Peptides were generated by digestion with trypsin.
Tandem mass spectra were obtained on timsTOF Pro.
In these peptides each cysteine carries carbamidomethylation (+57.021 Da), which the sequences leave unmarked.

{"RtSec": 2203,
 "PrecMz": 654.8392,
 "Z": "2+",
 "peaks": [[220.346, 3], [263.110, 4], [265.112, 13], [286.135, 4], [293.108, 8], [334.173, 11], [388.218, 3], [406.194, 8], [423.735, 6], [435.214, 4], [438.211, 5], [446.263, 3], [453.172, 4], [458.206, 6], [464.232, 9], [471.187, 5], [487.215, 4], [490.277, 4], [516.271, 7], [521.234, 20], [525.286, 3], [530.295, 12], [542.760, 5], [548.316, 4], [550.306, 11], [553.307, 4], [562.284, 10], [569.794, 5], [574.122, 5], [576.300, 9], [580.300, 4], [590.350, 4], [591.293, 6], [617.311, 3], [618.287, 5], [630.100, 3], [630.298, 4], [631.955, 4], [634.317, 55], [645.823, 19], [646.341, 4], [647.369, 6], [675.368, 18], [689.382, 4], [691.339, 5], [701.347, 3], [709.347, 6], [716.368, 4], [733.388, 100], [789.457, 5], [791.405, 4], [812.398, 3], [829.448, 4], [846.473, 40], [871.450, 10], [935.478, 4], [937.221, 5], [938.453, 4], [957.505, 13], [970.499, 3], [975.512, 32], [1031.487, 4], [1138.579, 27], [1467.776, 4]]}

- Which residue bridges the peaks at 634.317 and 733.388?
  Gap 99.071: valine (V), residue mass 99.068.

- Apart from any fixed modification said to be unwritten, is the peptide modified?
  Modifications to report: none.

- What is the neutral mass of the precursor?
  1307.664 Da. Working: subtract the proton mass 1.00728 from the m/z, then multiply by 2.

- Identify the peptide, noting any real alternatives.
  {"GIYEIVLDMQK": "99%"}

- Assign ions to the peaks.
  521.234 y4 | 634.317 y5 +L | 733.388 y6 +V | 846.473 y7 +I | 423.735 y7^2+ | 975.512 y8 +E | 1138.579 y9 +Y | 569.794 y9^2+ | 334.173 b3 +GIY | 576.300 b5 +EI | 675.368 b6 +V | 716.368 y6-NH3 | 829.448 y7-NH3 | 957.505 y8-H2O | 647.369 a6 | 646.341 parent-NH3^2+ | 406.194 internal-IYE

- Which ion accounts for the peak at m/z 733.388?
  At m/z 733.388: y6, corresponding to the last 6 residues (VLDMQK), charge 1+.

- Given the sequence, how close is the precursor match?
  The theoretical m/z is 654.8470, which gives an error of -12.0 ppm.

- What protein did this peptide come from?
  Xaa-Pro aminopeptidase (PDIGIT_LOCUS10314, A0A9W4XQR1), residues 287 to 297.